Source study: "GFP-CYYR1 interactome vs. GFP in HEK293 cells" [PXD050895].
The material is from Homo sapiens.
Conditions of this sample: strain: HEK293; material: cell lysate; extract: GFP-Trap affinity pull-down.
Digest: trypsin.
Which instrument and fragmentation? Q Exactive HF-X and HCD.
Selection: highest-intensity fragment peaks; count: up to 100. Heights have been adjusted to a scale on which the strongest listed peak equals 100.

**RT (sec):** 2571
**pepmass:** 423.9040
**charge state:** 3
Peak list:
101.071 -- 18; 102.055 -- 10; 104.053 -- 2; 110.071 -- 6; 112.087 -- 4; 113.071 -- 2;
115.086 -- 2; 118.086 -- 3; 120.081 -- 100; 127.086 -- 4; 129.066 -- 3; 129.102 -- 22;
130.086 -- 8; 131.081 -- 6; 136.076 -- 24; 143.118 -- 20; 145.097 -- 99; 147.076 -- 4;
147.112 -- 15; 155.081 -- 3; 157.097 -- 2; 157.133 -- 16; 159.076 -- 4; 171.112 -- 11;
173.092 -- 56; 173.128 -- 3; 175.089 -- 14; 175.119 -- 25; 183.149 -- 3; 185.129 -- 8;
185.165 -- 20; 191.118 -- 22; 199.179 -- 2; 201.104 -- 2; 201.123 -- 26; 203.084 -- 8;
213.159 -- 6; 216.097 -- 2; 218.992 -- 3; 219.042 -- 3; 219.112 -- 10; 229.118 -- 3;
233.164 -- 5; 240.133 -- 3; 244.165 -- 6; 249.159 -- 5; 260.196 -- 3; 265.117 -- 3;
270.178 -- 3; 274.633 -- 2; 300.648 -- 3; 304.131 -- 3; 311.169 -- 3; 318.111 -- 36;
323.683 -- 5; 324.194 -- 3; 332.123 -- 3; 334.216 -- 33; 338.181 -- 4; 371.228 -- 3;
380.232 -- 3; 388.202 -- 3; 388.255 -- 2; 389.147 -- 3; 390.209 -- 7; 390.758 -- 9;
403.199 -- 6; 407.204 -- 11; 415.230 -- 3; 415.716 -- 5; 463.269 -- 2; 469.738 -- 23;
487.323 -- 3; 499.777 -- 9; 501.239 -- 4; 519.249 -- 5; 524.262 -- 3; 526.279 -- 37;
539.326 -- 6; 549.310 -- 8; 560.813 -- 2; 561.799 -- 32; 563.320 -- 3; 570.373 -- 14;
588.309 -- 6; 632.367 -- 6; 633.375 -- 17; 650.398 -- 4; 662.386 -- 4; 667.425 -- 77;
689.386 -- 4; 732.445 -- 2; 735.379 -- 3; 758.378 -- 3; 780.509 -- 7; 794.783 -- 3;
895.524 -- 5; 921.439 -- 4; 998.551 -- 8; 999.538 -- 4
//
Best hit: TAVCDIPPRGLK
P(correct): 0.99
Modifications: none
Elemental formula: C55H96N16O16S
Theoretical neutral mass: 1268.6911 Da
Error: -0.7 ppm
Intensity explained: 39%
Backbone bonds with an ion: 7 of 11
Ions assigned:
| m/z | ion |
|---|---|
| 145.097 | a2+ |
| 667.425 | y6+ |
| 173.092 | b2+ |
| 318.111 | int. VCD |
| 334.216 | y6++ |
| 129.102 | y1-H2O+ |
| 147.112 | y1+ |
| 570.373 | y5+ |
| 499.777 | y9++ |
| 390.758 | y7++ |
| 998.551 | y9+ |
| 549.310 | y10++ |
| 130.086 | y1-NH3+ |
| 780.509 | y7+ |
| 244.165 | a3+ |
| 112.087 | imm R-NH3 |
| 650.398 | y6-NH3+ |
| 389.147 | int. AVCD |
| 260.196 | y2+ |
| 155.081 | b2-H2O+ |